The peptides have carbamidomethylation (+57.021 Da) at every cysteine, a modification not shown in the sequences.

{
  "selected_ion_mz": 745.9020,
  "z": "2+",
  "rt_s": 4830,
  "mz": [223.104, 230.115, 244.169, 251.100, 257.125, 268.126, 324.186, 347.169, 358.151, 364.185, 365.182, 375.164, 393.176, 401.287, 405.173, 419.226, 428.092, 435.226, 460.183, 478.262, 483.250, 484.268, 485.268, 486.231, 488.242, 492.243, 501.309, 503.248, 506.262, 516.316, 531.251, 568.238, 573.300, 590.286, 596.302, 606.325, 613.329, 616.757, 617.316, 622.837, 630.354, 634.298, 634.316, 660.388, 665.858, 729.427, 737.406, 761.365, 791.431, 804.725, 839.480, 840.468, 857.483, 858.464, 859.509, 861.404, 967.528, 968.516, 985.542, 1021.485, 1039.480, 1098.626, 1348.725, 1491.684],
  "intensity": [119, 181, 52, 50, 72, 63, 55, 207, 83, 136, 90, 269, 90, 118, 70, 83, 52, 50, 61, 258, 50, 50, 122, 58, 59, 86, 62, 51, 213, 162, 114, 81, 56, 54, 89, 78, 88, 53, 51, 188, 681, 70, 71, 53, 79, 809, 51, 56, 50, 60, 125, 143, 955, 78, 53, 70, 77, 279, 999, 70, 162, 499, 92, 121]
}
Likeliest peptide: AASYLQQVNDILR (confident)
Modified residues: none
Formula: C65H107N19O21
Monoisotopic mass: 1489.7889 Da
Intensity explained: 70%
Backbone bonds with an ion: 9 of 12
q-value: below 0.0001
Protein match: Signal recognition particle subunit srp68 (srp68, O74436)
Fragment annotation: b3+ 230.115, SY internal 251.100, QQ internal 257.125, SYL internal 364.185, a4+ 365.182, b4-H2O+ 375.164, b4+ 393.176, y3+ 401.287, ASYL internal 435.226, y8-H2O++ 484.268, SYLQ internal 492.243, b5+ 506.262, y4+ 516.316, a6+ 606.325, y5-NH3+ 613.329, y10-NH3++ 622.837, y5+ 630.354, b6+ 634.316, y11-H2O++ 665.858, y6+ 729.427, y7-H2O+ 839.480, y7-NH3+ 840.468, y7+ 857.483, y8-H2O+ 967.528, y8-NH3+ 968.516, y8+ 985.542, y9+ 1098.626, y11+ 1348.725

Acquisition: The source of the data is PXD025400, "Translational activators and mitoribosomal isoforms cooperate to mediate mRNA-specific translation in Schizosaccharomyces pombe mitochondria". This sample is of Schizosaccharomyces pombe 927 origin. Conditions of this sample: material: mitochondria; extract: anti-cMyc immunoprecipitate. Protein cleavage by trypsin. Instrument used: timsTOF Pro.